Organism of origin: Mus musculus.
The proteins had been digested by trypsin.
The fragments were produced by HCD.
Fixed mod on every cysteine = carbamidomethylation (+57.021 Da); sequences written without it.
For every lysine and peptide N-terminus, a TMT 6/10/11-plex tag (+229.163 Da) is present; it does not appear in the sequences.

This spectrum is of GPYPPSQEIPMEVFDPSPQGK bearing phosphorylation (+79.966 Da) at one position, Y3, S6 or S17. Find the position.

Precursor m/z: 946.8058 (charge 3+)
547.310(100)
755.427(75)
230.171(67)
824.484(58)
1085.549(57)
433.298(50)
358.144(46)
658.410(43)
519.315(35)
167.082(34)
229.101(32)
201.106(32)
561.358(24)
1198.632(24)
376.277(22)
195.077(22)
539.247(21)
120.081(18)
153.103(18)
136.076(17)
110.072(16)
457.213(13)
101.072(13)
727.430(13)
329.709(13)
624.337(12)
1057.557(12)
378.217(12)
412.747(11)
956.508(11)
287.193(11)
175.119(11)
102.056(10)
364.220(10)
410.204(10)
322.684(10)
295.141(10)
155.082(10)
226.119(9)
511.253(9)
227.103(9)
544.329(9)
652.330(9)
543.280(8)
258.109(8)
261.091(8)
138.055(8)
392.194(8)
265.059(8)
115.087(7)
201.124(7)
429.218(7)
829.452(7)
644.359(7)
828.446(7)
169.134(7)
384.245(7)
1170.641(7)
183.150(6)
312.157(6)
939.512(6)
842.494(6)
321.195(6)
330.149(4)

There is a fit between b(7) at 956.508, b(8) at 1085.549 and b(9) at 1198.632 and S17, and none between b(7) at 956.508, b(8) at 1085.549 and b(9) at 1198.632 and S6. Modification at S17 explains b(3) at 547.310, b(8) at 1085.549 and b(9) at 1198.632; modification at Y3 does not. Position of the modification: S17. Written out: GPYPPSQEIPMEVFDPS[Phospho]PQGK.

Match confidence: very strong, 99%
Interpreted peaks: y(1) +K = 376.277 | y(2) +G = 433.298 | y(3) +Q = 561.358 | y(4) +P = 658.410 | y(4) 2+ = 329.709 | b(1) +G = 287.193 | b(2) +P = 384.245 | b(3) +Y = 547.310 | b(4) +P = 644.359 | b(6) +PS = 828.446 | b(7) +Q = 956.508 | b(8) +E = 1085.549 | b(9) +I = 1198.632 | y(3)-NH3 = 544.329 | y(4)-NH3 2+ = 321.195 | y(5)-H3PO4 = 727.430 | y(5)-H3PO4 2+ = 364.220 | y(6)-H3PO4 = 824.484 | y(6)-H3PO4 2+ = 412.747 | y(7)-H3PO4 = 939.512 | a(3) = 519.315 | a(8) = 1057.557 | a(9) = 1170.641 | int PM-CO = 201.106 | int PQ = 226.119 | int PM = 229.101 | int QE = 258.109 | int ME = 261.091 | int PS[Phospho] = 265.059 | int PME = 358.144 | int PPSQ = 410.204 | int PMEV = 457.213 | int PPSQE = 539.247 | int PPSQEI = 652.330 | imm. Q = 101.072 | imm. E = 102.056 | imm. F = 120.081 | imm. Y = 136.076 | whole tag = 230.171 | b(6) isotope = 829.452